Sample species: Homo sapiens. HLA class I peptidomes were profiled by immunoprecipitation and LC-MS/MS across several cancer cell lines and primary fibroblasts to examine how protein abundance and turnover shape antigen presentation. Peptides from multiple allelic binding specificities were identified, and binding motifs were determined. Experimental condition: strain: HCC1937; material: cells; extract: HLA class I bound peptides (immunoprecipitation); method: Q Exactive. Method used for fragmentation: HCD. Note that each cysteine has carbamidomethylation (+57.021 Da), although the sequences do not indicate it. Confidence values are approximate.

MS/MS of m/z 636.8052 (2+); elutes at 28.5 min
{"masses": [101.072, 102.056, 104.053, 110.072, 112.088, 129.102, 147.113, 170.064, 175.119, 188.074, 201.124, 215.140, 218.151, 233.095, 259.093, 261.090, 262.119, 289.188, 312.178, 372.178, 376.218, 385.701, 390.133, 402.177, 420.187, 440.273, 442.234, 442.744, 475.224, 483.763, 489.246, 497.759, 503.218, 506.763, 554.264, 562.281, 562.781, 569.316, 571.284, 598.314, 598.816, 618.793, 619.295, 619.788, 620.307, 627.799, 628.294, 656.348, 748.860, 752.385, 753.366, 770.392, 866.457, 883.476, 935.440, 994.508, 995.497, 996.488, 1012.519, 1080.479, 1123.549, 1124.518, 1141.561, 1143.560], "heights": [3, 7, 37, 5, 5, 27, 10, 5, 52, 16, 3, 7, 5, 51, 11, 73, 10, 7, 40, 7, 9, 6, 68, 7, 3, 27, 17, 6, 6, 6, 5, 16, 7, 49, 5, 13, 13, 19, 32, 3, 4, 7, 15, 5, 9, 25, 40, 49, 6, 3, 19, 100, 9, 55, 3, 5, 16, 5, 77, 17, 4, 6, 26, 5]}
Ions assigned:
102.056	immonium E
104.053	immonium M
110.072	immonium H
112.088	immonium R-NH3
175.119	y(1)+
233.095	a(2)+
259.093	int(EE)
261.090	b(2)+
312.178	y(2)+
372.178	int(EEL)
385.701	y(6)++
390.133	b(3)+
440.273	y(3)+
475.224	a(4)+
497.759	y(8)-H2O++
503.218	b(4)+
506.763	y(8)++
562.281	y(9)-H2O++
562.781	y(9)-H2O++ 13C
569.316	y(4)+
571.284	y(9)++
627.799	precursor-H2O++
628.294	precursor-NH3++
656.348	y(5)+
752.385	y(6)-H2O+
753.366	y(6)-NH3+
770.392	y(6)+
866.457	y(7)-NH3+
883.476	y(7)+
994.508	y(8)-H2O+
995.497	y(8)-NH3+
1012.519	y(8)+
1080.479	b(9)-H2O+
1123.549	y(9)-H2O+
1141.561	y(9)+
Candidate: MEELNSEKHR, 99%
Monoisotopic mass: 1271.5928 Da
Precursor mass error: +2.4 ppm
Matched intensity: 82%
Backbone bonds with an ion: 9 of 9
Source protein: Glycogen debranching enzyme (AGL, P35573)
Position in protein: 378-387
Observed mass: 1271.596 Da
Order not fixed by the main ion series: none